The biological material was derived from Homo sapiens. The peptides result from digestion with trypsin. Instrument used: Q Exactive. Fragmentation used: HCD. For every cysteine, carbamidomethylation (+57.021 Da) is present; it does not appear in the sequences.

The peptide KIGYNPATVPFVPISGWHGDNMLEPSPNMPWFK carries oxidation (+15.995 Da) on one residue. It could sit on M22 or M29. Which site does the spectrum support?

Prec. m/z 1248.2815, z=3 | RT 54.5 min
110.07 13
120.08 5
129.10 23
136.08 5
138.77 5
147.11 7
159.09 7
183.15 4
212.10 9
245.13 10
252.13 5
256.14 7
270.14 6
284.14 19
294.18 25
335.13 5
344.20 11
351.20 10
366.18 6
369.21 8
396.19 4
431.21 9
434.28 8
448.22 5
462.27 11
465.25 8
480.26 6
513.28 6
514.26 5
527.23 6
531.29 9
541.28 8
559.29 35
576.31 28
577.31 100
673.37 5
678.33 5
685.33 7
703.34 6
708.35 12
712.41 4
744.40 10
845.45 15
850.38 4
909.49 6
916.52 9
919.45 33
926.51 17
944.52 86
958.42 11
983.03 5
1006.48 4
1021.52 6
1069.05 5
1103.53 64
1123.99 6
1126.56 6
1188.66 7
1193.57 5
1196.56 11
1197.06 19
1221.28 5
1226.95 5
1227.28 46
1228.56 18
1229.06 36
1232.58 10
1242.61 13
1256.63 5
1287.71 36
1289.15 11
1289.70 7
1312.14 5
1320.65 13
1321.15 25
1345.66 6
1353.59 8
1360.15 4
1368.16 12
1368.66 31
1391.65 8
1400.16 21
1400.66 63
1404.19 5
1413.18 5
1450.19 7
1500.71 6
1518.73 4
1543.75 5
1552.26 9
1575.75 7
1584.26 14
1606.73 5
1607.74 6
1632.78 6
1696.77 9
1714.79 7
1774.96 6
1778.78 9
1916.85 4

Modification site M22, peptide KIGYNPATVPFVPISGWHGDNM[Oxidation]LEPSPNMPWFK. Placement on M22 fits y7 at 919.45, y9 at 1103.53 and b24(2+) at 1320.65; placement on M29 does not.

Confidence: 0.99
Annotation:
147.11  y1 +K
294.18  y2 +F
480.26  y3 +W
577.31  y4 +P
708.35  y5 +M
919.45  y7 +PN
1006.48  y8 +S
1103.53  y9 +P
1232.58  y10 +E
1345.66  y11 +L
1606.73  y13 +NM[Oxidation]
1778.78  y15 +GD
958.42  y16(2+) +H
1228.56  y21(2+)
1400.16  y24(2+) +PFV
1584.26  y28(2+)
462.27  b4
576.31  b5 +N
673.37  b6 +P
744.40  b7 +A
845.45  b8 +T
944.52  b9 +V
1287.71  b12 +PFV
983.03  b18(2+)
1069.05  b20(2+) +GD
1320.65  b24(2+)
129.10  y1-H2O
1714.79  y15-CH4SO
1196.56  y21-CH4SO(2+)
1368.16  y24-CH4SO(2+)
1391.65  y24-NH3(2+)
1552.26  y28-CH4SO(2+)
1575.75  y28-NH3(2+)
559.29  b5-NH3
926.51  b9-H2O
1312.14  b24-NH3(2+)
1404.19  b26-NH3(2+)
434.28  a4
916.52  a9
1226.95  prec-CH4SO(3+)
1242.61  prec-NH3(3+)
212.10  int NP
245.13  int PF
252.13  int PAT-H2O
256.14  int PW-CO
270.14  int PAT
284.14  int PW
335.13  int GYN
344.20  int VPF
369.21  int PATV
396.19  int PSPN
431.21  int PWF
448.22  int IGYN
527.23  int PSPNM
541.28  int PISGW
678.33  int PISGWH
110.07  H immonium
120.08  F immonium
136.08  Y immonium
159.09  W immonium
1197.06  y21-CH4SO(2+) isotope
1229.06  y21(2+) isotope
1321.15  b24(2+) isotope
1368.66  y24-CH4SO(2+) isotope
1400.66  y24(2+) isotope
1607.74  y13 isotope